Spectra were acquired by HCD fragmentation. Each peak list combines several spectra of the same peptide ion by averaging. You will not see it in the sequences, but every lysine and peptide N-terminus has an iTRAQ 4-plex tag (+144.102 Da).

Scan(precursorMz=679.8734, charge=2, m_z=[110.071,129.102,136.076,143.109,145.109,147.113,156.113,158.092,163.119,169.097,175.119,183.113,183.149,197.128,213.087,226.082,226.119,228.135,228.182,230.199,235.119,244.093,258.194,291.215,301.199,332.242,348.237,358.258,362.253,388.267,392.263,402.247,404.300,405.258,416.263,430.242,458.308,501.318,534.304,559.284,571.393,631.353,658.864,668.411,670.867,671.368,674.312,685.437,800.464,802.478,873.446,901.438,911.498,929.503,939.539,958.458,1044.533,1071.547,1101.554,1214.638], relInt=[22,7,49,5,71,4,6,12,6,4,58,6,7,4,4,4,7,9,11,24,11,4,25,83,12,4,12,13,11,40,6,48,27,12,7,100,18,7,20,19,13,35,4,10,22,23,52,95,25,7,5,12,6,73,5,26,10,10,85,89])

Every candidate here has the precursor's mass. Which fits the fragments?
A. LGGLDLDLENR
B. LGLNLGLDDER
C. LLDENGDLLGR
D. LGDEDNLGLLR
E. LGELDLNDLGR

Choose D, LGDEDNLGLLR. The counts of b and y ions that match are 4 for A, 4 for B, 6 for C, 15 for D and 4 for E.

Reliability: 99%
Ion assignments: 145.11 -> tag ion | 158.09 -> y1-NH3 | 175.12 -> y1 | 228.14 -> internal NL | 230.20 -> a1 | 258.19 -> b1 | 402.25 -> a3 | 430.24 -> b3 | 458.31 -> y4 | 559.28 -> b4 | 571.39 -> y5 | 668.41 -> y6-NH3 | 670.87 -> prec-H2O(2+) | 671.37 -> prec-H2O(2+) M+1 | 674.31 -> b5 | 685.44 -> y6 | 800.46 -> y7 | 873.45 -> a7 | 901.44 -> b7 | 911.50 -> y8-H2O | 929.50 -> y8 | 958.46 -> b8 | 1044.53 -> y9 | 1071.55 -> b9 | 1101.55 -> y10